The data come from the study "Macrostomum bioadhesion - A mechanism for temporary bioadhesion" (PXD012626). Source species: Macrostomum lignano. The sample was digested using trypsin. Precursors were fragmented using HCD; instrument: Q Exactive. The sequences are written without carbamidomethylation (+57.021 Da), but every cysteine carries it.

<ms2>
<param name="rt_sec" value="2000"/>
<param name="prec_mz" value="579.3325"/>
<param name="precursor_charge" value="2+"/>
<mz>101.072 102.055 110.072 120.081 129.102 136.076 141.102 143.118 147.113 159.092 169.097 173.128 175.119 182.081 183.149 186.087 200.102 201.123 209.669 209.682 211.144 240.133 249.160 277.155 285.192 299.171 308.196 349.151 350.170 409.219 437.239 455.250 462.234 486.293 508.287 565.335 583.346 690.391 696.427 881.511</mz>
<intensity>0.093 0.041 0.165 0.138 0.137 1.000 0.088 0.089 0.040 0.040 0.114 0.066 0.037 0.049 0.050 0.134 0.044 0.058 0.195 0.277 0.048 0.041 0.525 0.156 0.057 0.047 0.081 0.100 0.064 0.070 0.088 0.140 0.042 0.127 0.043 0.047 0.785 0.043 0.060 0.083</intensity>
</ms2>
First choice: LYGQIPPIEK
Confidence: 99%
Mods: none
Calculated monoisotopic mass: 1156.6492 Da
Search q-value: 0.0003
Measured neutral mass: 1156.650 Da
Residues whose order the peaks leave open: L1-Y2, G3-Q4, P7-E9
Ions assigned: 147.113: y1; 486.293: y4; 583.346: y5; 696.427: y6; 881.511: y8; 277.155: b2; 462.234: b4; 129.102: y1-H2O; 565.335: y5-H2O; 249.160: a2; 183.149: internal IP-CO; 186.087: internal GQ; 211.144: internal IP; 299.171: internal GQI; 308.196: internal IPP; 349.151: internal YGQ; 437.239: internal PPIE; 101.072: imm Q; 102.055: imm E; 136.076: imm Y